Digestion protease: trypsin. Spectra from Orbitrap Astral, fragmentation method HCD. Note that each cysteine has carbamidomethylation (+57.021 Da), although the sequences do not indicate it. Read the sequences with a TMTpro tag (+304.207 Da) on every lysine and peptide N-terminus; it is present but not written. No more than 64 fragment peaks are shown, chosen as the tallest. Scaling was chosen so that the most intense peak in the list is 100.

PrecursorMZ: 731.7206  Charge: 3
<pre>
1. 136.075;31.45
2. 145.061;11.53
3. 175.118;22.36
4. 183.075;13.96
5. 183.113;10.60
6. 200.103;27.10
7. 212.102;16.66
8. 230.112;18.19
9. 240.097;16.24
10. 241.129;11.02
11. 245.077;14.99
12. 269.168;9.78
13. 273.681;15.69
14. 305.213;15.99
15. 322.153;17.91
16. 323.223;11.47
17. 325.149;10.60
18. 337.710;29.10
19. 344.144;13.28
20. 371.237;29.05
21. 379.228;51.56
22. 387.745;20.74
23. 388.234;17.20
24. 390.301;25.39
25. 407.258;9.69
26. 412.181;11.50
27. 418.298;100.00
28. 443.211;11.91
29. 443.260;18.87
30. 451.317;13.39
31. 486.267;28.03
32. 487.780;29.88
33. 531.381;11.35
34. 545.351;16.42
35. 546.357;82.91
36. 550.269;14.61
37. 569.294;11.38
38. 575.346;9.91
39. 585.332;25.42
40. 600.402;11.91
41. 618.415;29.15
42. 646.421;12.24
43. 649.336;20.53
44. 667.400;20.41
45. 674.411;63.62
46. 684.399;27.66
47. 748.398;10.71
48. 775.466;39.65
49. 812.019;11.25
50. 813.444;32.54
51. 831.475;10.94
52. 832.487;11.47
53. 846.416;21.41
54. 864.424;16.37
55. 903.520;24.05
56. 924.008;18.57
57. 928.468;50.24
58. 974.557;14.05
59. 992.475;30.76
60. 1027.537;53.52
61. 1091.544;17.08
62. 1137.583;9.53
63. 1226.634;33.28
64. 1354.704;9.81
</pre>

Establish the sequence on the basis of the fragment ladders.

The precursor at m/z 731.7206 with charge 3+ has a neutral mass of 2192.140 Da.

From the C-terminus, the y series, with water plus one proton (19.018) as its origin:
y1 175.118: +156.100 = R
y2 322.153: +147.035 = M(+15.99)
y4 550.269: +228.116 = possibly D + L/I, or E + V (order not shown)
y5 649.336: +99.067 = V
y6 748.398: +99.062 = V
y8 992.475: +244.077 = possibly D + E, or M(+15.99) + P (order not shown)
y9 1091.544: +99.069 = V
From the final y ion to the full peptide (MH+): 1101.60 = a gap that this step does not resolve

b ions read from the N-terminal end; the starting point is a proton (1.007):
b1 418.298: +417.291 = L/I with the terminal +304.21
b2 546.357: +128.059 = Q
b3 674.411: +128.054 = Q
b4 775.466: +101.055 = T
b5 903.520: +128.054 = Q
b6 974.557: +71.037 = A

Joining the ladders at b 974.557 and y 1091.544: 128.05 = Q

Result: LQQTQAQV{244.077}VV{228.116}M(+15.99)R, incomplete where a mass is shown. Read L as L or I.

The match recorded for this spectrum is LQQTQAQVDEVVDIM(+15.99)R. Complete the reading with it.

DE accounts for the 244.077 gap (calc. 244.070).
DI accounts for the 228.116 gap (calc. 228.111).
Total: 2192.143 Da calculated, 2192.140 Da from the precursor.

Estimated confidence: very high, 99%
Annotated peaks:
175.12 y1
305.21 whole tag
322.15 y2
344.14 int. VDE
371.24 y3-CH4SO
390.30 a1
418.30 b1
443.21 int. VDEV
486.27 y4-CH4SO
546.36 b2
550.27 y4
585.33 y5-CH4SO
646.42 a3
649.34 y5
674.41 b3
684.40 y6-CH4SO
748.40 y6
775.47 b4
813.44 y7-CH4SO
903.52 b5
928.47 y8-CH4SO
974.56 b6
992.48 y8
1027.54 y9-CH4SO
1091.54 y9
1226.63 y11-CH4SO